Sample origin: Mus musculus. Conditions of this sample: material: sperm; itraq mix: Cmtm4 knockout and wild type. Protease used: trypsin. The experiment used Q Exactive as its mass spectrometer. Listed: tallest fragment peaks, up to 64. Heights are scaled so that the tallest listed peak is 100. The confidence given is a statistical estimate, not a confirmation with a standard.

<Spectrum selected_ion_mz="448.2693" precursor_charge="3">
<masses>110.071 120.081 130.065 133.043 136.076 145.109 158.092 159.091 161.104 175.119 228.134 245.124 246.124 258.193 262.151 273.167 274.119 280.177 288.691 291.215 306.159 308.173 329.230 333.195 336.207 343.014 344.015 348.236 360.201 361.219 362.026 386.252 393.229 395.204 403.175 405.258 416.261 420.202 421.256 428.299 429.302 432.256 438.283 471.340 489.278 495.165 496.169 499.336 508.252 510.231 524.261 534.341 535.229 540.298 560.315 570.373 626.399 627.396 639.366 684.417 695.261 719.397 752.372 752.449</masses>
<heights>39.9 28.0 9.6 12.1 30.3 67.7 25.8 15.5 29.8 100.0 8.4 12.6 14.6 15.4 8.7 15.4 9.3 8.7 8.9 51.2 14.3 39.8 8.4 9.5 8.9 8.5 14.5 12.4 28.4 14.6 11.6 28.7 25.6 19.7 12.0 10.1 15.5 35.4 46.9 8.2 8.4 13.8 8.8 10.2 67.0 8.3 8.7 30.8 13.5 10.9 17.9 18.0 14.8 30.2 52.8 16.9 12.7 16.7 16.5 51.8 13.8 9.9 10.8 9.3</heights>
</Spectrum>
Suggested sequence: [iTRAQ4plex]-QLLAGGVAGAVSR
Estimated probability: 99%
Alternatives: none
Mods: an iTRAQ 4-plex tag on the N-terminus
Elemental formula: C55[13C]3H103N18[15N]O17
Theoretical neutral mass: 1341.7850 Da
Backbone bonds with an ion: 12 of 12
Protein match: Mitochondrial adenyl nucleotide antiporter SLC25A24 (Slc25a24, Q8BMD8)
Organism: Mus musculus
Precursor neutral mass: 1341.786 Da
Labelled peaks: {"y_1": 175.119, "y_2": 262.151, "y_3": 361.219, "y_4": 432.256, "y_5": 489.278, "y_6": 560.315, "b_1": 273.167, "b_2": 386.252, "b_3": 499.336, "b_4": 570.373, "b_5": 627.396, "b_6": 684.417, "y_1-NH3": 158.092, "y_2-NH3": 245.124, "a_3": 471.340, "internal-GVA": 228.134, "whole tag": 145.109}